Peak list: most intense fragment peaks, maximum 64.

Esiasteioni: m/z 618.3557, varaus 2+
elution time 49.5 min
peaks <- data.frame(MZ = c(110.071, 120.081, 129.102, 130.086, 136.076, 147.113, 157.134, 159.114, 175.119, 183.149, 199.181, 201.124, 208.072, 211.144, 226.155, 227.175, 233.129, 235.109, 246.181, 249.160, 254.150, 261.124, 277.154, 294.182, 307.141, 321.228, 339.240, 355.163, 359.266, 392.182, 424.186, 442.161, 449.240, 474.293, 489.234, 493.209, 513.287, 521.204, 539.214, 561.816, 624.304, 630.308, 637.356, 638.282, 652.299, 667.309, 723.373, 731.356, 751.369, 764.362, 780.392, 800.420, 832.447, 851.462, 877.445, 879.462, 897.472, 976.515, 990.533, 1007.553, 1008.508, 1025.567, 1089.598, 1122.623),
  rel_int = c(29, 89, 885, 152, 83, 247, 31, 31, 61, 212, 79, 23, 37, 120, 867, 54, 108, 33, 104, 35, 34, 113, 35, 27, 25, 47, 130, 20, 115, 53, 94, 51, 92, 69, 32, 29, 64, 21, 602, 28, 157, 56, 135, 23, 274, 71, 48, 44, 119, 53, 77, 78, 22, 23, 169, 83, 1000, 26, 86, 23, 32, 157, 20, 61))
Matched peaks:
y1	147.113
y2	246.181
y3	359.266
y4	474.293
y5	637.356
y6	800.420
y7	897.472
y7^2+	449.240
y8	1025.567
y8^2+	513.287
y9	1122.623
y9^2+	561.816
b2	211.144
b3	339.240
b7	877.445
b8	990.533
b9	1089.598
y1-H2O	129.102
y1-NH3	130.086
y7-H2O	879.462
y8-H2O	1007.553
b3-H2O	321.228
a2	183.149
internal PK	226.155
internal PY-CO	233.129
internal PY	261.124
internal YDI	392.182
internal PYY	424.186
internal YYD	442.161
internal PYYD	539.214
internal PYYDI	652.299
internal PYYDIV	751.369
internal PKPYYD	764.362
immonium Y	136.076
Rank 1: LPKPYYDIVK (0.99)
PTMs: none
Calculated mass: 1234.6962 Da
Precursor error: +0.6 ppm
From protein: Inactive serine/threonine-protein kinase TEX14 (TEX14, Q8IWB6)
Protein's organism: Homo sapiens
Order not shown by the fragments: none

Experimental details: Source species: Homo sapiens. Sample details: clinical group: histologically normal; time: adult; material: testis; extract: basic reversed-phase peptide fractionation; method: basic reversed-phase fractionation, LTQ Orbitrap Elite; fraction: 15. The sample was digested using trypsin. The technique used to fragment the peptides was HCD.